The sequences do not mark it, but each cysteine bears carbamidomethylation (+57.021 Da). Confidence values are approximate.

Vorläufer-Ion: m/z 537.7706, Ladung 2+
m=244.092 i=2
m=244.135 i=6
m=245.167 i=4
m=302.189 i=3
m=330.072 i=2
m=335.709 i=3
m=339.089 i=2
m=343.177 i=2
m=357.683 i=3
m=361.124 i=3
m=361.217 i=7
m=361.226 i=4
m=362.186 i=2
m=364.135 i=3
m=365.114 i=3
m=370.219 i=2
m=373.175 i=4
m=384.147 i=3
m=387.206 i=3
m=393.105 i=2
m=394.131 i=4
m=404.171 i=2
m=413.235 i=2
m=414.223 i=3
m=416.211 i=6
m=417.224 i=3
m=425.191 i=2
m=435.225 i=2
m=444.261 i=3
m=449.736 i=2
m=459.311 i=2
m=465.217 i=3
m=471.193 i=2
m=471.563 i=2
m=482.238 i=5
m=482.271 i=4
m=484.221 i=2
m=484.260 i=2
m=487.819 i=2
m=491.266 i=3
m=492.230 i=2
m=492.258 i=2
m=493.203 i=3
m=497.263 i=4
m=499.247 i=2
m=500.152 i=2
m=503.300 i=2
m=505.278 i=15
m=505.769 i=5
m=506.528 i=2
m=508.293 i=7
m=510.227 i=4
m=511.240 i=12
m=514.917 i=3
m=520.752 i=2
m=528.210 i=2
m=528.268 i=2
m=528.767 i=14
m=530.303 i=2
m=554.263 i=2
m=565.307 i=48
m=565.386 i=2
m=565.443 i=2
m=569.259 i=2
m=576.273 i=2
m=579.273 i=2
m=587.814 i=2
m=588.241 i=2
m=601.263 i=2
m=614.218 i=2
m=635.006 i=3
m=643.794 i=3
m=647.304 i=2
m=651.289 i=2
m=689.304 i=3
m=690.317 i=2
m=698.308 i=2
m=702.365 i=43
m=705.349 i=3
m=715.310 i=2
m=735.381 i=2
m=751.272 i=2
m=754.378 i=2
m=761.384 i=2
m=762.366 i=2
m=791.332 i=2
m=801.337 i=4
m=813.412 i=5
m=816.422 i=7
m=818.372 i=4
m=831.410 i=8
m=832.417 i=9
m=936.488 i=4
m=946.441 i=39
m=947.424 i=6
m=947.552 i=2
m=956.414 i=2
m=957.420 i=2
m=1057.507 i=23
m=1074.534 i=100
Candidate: KDEHGFVSR, probability 0.99
Molecular formula: C46H71N15O15
Theoretical neutral mass: 1073.5254 Da
Intensity explained: 55%
Backbone bonds with an ion: 6 of 8
Order not fixed by the main ion series: V7-R9
Interpreted peaks: 1074.534: precursor, 565.307: y5, 702.365: y6, 946.441: y8, 528.767: precursor-H2O 2+, 832.417: y7 isotope, 831.410: y7, 361.217: y3, 508.293: y4, 416.211: y7 2+, 482.238: a4, 813.412: y7-H2O, 373.175: b3, 510.227: b4, 465.217: y8-NH3 2+, 491.266: y4-NH3, 493.203: b4-NH3, 343.177: y6-NH3 2+

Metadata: enzyme=trypsin. Measured on timsTOF Pro.